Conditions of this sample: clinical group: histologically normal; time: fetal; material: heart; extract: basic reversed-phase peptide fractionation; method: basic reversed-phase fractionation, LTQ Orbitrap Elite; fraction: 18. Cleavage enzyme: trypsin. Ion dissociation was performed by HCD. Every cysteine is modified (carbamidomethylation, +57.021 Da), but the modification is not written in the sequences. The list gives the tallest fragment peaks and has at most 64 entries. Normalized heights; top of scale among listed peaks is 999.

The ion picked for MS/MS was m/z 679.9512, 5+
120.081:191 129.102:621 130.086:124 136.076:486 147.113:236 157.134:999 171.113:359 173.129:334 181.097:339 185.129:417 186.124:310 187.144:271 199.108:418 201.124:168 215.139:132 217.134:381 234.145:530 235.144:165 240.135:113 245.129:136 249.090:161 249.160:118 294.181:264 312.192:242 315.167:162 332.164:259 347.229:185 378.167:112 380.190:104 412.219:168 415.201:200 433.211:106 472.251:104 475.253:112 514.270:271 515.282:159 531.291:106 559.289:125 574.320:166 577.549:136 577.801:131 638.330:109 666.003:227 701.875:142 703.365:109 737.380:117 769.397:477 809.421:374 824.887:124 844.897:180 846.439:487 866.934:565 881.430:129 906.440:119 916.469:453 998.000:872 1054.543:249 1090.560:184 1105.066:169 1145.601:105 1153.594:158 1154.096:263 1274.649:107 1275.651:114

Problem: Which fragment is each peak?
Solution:
mz,ion
157.134,a2
998.000,y16++
129.102,y1-H2O
866.934,y14++
234.145,y2
846.439,b8
136.076,immonium Y
769.397,y19+++
916.469,y15++
199.108,int(PT)
185.129,b2
217.134,int(PF-CO)
809.421,y13++
171.113,int(PT-CO)
181.097,int(PT-H2O)
173.129,int(TV-CO)
186.124,int(GK)
514.270,b5-H2O
294.181,int(PTI-H2O)
1154.096,y19++ isotope
332.164,b3
1054.543,y17++
312.192,int(PTI)
147.113,y1
415.201,b4-H2O
120.081,immonium F
347.229,y3
1090.560,b10
1105.066,y18++
201.124,int(TV)
412.219,int(GKEP)
574.320,int(PTIYV)
315.167,int(GKE)
249.090,int(M(+15.99)T)
1153.594,y19++
701.875,y11++
245.129,int(PF)
215.139,y4-NH3++
130.086,y1-NH3
1275.651,y21++
378.167,int(YVD)
475.253,int(PTIY)
703.365,y17+++
1274.649,y10
433.211,b4
1145.601,y9
472.251,b9++

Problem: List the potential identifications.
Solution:
- ALM(+15.99)TVGKEPFPTIYVDSQKENERWNVISK | 0.99

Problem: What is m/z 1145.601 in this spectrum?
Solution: m/z 1145.601 is y9: the last 9 residues (NERWNVISK), charge 1+.